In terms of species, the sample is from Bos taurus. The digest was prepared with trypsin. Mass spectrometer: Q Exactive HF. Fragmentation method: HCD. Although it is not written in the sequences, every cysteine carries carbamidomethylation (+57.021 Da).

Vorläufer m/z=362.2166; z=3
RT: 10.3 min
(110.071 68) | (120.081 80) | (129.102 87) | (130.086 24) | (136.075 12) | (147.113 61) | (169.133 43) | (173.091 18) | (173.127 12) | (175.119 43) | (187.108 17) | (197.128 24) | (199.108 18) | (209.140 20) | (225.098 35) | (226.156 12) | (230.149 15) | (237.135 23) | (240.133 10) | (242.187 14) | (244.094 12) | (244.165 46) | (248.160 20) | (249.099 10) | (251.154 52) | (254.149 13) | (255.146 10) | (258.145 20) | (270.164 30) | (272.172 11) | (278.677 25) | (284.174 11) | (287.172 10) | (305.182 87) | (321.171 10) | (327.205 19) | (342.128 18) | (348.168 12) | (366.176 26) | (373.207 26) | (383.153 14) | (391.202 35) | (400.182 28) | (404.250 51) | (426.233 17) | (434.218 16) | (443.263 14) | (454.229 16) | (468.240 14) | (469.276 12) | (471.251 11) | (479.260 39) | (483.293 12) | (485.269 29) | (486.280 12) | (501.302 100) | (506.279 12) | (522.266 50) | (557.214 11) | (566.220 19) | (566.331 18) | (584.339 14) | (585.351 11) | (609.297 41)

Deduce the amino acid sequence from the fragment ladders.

The precursor has m/z 362.2166 and charge 3+, which gives a neutral mass of 1083.628 Da.

y series from the C-terminal end, starting value H2O + H+ (19.018):
y1 147.113: +128.095 = K
y2 248.160: +101.047 = T
y3 305.182: +57.022 = G
y4 404.250: +99.068 = V
y5 501.302: +97.052 = P
The last y ion falls 583.33 short of MH+, which corresponds to an unassigned stretch

b ions, from the N-terminus, starting at a proton (1.007):
b2 242.187: +241.180 = tentatively K + L/I, order unknown
b4 485.269: +243.082 = tentatively D + Q, or E + N, or G + W, order unknown
b5 584.339: +99.070 = V

Together the steps give <gap 241.180><gap 243.082>VPVGTK, with each open stretch written as its mass.

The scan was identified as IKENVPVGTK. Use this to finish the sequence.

- IK: calculated 241.179, observed 241.180
- EN: calculated 243.086, observed 243.082
Total: 1083.629 Da calculated, 1083.628 Da from the precursor.

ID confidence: secure, 99%
Peaks accounted for: y1-H2O at 129.102, y1-NH3 at 130.086, y1 at 147.113, y2-H2O at 230.149, VGT-H2O internal at 240.133, b2 at 242.187, y2 at 248.160, y5^2 at 251.154, PVG internal at 254.149, VGT internal at 258.145, y3-H2O at 287.172, y3 at 305.182, y4 at 404.250, b4-NH3 at 468.240, y5-H2O at 483.293, b4 at 485.269, y9^2 at 486.280, y5 at 501.302, b5-H2O at 566.331, b5 at 584.339